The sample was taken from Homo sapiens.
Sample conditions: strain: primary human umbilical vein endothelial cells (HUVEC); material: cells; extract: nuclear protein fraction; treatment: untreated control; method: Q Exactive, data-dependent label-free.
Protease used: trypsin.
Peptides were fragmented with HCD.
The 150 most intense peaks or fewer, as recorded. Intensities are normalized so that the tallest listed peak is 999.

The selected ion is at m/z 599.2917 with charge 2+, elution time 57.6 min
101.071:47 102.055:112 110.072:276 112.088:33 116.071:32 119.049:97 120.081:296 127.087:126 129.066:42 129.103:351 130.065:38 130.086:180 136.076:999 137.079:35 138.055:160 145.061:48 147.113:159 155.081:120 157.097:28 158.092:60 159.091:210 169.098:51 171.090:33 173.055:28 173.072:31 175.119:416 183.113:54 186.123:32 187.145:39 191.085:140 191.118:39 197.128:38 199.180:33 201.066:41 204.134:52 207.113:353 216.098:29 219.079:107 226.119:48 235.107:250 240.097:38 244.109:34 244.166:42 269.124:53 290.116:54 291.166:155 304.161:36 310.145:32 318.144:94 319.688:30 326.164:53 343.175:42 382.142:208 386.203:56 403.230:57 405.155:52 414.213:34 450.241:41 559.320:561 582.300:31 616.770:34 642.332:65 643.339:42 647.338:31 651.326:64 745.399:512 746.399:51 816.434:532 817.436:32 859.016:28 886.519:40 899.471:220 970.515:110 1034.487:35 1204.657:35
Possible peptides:
- YAM[Oxidation]AWGVVER (firm)
Modifications: oxidation on M3 | Calculated mass: 1196.5648 Da | Error: +3.4 ppm | Share of listed intensity explained: 65% | Protein: Serine beta-lactamase-like protein LACTB, mitochondrial (LACTB, P83111) | Organism: Homo sapiens | Precursor neutral mass: 1196.569 Da | Order not fixed by the main ion series: Y1-A2, G6-V7
Peak assignments:
immonium Y 136.076
y5 559.320
y7 816.434
y6 745.399
y1 175.119
a2 207.113
int(GV-CO) 129.103
b2 235.107
y8-CH4SO 899.471
immonium W 159.091
b3 382.142
int(AM[Oxidation]-CO) 191.085
immonium E 102.055
y9-CH4SO 970.515
int(AM[Oxidation]) 219.079
b3-CH4SO 318.144
y1-NH3 158.092
y3 403.230
y3-NH3 386.203
int(AM[Oxidation]A) 290.116
y6 isotope 746.399
int(WGV) 343.175
y2 304.161
immonium Y isotope 137.079
int(WG) 244.109
int(AWGV) 414.213
immonium R-NH3 112.088
y7 isotope 817.436
int(GV) 157.097